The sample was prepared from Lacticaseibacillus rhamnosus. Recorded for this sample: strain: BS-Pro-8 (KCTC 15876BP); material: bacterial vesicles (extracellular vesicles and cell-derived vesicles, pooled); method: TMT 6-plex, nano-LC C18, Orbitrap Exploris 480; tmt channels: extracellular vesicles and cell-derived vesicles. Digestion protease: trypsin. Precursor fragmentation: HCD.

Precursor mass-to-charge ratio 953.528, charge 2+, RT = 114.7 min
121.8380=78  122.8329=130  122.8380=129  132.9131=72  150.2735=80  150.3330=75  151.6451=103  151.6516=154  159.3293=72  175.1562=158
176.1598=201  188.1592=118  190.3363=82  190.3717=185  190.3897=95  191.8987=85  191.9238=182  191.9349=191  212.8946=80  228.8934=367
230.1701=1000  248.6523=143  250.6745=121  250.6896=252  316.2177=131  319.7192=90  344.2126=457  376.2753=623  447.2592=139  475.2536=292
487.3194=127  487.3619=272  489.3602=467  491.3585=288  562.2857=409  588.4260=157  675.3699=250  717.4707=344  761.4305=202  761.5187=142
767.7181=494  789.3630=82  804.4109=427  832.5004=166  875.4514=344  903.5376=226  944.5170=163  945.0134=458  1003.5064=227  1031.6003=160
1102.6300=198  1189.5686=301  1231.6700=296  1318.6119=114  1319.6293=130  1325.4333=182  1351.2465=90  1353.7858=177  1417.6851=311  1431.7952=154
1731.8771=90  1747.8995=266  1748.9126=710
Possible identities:
  [+229.1629]-NMSIEAQADEVLK[+229.1629] 0.99
Intensity explained: 55%; Backbone bonds with an ion: 12 of 12; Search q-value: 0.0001; Species: Lacticaseibacillus rhamnosus
Annotation:
230.1701,cleaved tag
316.2177,a1
344.2126,b1
376.2753,y1
447.2592,a2
475.2536,b2
489.3602,y2
562.2857,b3
588.4260,y3
675.3699,b4
717.4707,y4
804.4109,b5
832.5004,y5
875.4514,b6
903.5376,y6
944.5170,precursor-H2O²⁺
945.0134,precursor-NH3²⁺
1003.5064,b7
1031.6003,y7
1102.6300,y8
1189.5686,b9
1231.6700,y9
1318.6119,b10
1417.6851,b11
1431.7952,y11